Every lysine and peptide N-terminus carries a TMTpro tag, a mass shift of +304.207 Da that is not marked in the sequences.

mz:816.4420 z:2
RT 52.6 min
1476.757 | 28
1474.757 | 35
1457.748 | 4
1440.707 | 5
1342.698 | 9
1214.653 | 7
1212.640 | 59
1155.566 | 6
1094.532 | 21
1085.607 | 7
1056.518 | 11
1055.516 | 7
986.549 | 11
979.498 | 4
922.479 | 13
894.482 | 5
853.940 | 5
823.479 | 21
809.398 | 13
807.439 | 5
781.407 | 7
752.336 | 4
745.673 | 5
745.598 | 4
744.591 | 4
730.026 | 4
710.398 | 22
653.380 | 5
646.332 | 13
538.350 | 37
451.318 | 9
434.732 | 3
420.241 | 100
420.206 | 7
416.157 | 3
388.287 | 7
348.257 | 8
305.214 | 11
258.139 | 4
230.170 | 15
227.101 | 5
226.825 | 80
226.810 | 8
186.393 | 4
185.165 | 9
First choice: DPEYLGDSK - near certain
Elemental formula: C60[13C]14H116N12[15N]4O24; Monoisotopic mass: 1630.8699 Da; Mass error: -0.3 ppm; Matched intensity: 55%; Cleavages seen: 7 of 8; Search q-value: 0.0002; Taxon: Bdellovibrio bacteriovorus
Fragment assignments: 420.241: b1 | 1212.640: y8 | 538.350: y2 | 710.398: y4 | 1094.532: b7 | 823.479: y5 | 646.332: b3 | 922.479: b5 | 809.398: b4 | 986.549: y6 | 305.214: intact tag | 451.318: y1 | 781.407: a4 | 653.380: y3 | 894.482: a5 | 807.439: prec-H2O²⁺ | 227.101: internal PE | 979.498: b6

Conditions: Biological source: Bdellovibrio bacteriovorus HD100. Recorded for this sample: strain: HD100 and K-12 MG1655; material: cell pellet; genotype: wild type; medium: Ca/HEPES buffer. Enzyme: trypsin. The mass spectrometer was Orbitrap Fusion Lumos.